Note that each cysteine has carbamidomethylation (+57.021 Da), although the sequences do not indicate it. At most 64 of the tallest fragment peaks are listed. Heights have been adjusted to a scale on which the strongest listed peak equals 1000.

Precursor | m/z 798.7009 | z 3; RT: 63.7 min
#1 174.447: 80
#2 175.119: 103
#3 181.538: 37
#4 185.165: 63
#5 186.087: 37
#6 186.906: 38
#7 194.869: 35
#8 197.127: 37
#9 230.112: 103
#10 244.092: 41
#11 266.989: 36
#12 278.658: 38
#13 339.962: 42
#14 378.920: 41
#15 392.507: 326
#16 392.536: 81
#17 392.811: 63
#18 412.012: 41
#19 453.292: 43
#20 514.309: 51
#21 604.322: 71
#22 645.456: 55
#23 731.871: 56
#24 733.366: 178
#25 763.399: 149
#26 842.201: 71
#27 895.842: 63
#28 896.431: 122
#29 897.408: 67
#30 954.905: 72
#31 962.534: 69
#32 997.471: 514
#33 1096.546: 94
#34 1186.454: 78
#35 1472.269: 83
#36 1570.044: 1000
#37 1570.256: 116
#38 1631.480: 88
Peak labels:
175.12	y1
604.32	y5
733.37	y6
896.43	y7
997.47	y8
1096.55	y9
230.11	b2
Proposed peptide: TQEDDPNANEALVTYEANMIR
Confidence: very likely, 90%
Modified residues: none
Matched intensity: 28%
Cleavages seen: 7 of 20
Source protein: Eukaryotic translation initiation factor 3 subunit H (A0A3Q0KV84)
Organism: Schistosoma mansoni

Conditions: Taxon: Schistosoma mansoni. Recorded for this sample: material: esophageal fragment of adult worm; time: adult, 45 days after mouse infection. Proteins were cut into peptides with trypsin. For these measurements the instrument was Q Exactive HF.